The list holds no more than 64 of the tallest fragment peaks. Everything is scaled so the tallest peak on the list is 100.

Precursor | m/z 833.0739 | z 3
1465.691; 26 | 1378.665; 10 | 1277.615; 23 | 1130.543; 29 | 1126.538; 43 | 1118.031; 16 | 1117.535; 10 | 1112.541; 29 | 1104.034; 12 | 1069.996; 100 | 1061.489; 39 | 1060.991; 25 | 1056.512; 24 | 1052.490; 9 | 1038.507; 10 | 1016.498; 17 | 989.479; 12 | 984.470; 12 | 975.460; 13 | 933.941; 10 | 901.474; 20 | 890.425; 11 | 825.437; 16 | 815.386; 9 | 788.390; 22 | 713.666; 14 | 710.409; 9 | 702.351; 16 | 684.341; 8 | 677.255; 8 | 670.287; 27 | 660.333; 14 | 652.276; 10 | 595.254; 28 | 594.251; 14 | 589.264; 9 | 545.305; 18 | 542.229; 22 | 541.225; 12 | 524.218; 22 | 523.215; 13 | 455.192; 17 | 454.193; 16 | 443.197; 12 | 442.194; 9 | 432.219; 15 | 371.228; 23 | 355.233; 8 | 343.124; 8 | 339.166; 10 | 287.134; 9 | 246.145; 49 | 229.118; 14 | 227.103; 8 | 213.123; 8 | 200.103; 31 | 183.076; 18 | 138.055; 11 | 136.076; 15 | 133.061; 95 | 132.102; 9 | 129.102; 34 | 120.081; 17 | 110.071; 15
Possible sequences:
- KIEPELDGSSPVTSHDSSTNGLIN	0.90
Mods: none | Elemental formula: C104H169N29O42 | Calculated monoisotopic mass: 2496.1980 Da | Matched intensity: 44% | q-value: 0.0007 | Protein: Glucose-6-phosphate isomerase (GPI, Q3ZBD7) | Position in protein: 524-547 | Neutral mass: 2496.200 Da | Peptide ends: one end was not made by the enzyme | Order not fixed by the main ion series: K1-E3, P4-L6, G8-S10, P11-S17, N20-G21
Matched peaks:
- H immonium, 110.071
- y1, 133.061
- internal EP, 227.103
- y2-NH3, 229.118
- y2, 246.145
- b3, 371.228
- b6, 710.409
- b7, 825.437
- b17 2+, 890.425
- b18 2+, 933.941
- b19-H2O 2+, 975.460
- b19 2+, 984.470
- b10-H2O, 1038.507
- b10, 1056.512
- b21-H2O 2+, 1060.991
- b21-NH3 2+, 1061.489
- b21 2+, 1069.996
- b22-H2O 2+, 1117.535
- b22-NH3 2+, 1118.031
- b22 2+, 1126.538

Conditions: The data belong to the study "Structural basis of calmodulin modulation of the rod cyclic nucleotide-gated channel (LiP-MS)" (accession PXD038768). The sample under study is from Bos taurus. Sample details: material: rod outer segment membranes. Peptides were produced with trypsin as the protease. The fragmentation method was HCD, and the measurements were made on Orbitrap Exploris 480.